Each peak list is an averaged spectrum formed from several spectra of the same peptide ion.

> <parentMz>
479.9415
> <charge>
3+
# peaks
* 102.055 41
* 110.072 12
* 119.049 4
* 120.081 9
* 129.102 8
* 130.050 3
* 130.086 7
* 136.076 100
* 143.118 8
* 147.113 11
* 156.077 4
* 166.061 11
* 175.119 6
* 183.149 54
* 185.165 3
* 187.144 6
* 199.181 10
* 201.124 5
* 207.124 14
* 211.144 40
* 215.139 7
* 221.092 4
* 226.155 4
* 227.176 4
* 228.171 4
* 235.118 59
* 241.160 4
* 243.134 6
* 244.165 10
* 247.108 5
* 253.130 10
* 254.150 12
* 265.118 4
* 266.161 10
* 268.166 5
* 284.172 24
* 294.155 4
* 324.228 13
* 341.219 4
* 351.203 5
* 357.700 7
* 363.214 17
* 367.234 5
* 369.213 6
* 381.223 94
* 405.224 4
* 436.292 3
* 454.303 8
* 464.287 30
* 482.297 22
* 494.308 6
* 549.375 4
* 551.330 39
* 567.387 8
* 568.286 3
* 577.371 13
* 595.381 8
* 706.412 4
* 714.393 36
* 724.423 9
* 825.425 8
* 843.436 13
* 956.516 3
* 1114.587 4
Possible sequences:
#1 PLLGTLEYGLPHK	confident
Modified residues: none
Elemental formula: C68H108N16O18
Monoisotopic mass: 1436.8028 Da
Intensity explained: 85%
Organism: Escherichia coli
What each peak is: y(1) (147.113); y(2) (284.172); y(3) (381.223); y(4) (494.308); y(5) (551.330); y(6) (714.393); y(6) 2+ (357.700); y(7) (843.436); y(8) (956.516); y(10) (1114.587); b(2) (211.144); b(3) (324.228); b(5) (482.297); b(6) (595.381); b(7) (724.423); y(1)-H2O (129.102); y(1)-NH3 (130.086); y(2)-H2O (266.161); y(3)-H2O (363.214); y(7)-H2O (825.425); b(5)-H2O (464.287); b(6)-H2O (577.371); b(7)-H2O (706.412); a(2) (183.149); a(5) (454.303); a(6) (567.387); internal TL-CO (187.144); internal LL-CO (199.181); internal PH-CO (207.124); internal TL (215.139); internal YG (221.092); internal LL (227.176); internal PH (235.118); internal LE (243.134); internal GLP (268.166); internal GLPH (405.224); imm. E (102.055); imm. H (110.072); imm. Y (136.076)

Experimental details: Species of origin: Escherichia coli. Frag. method: HCD.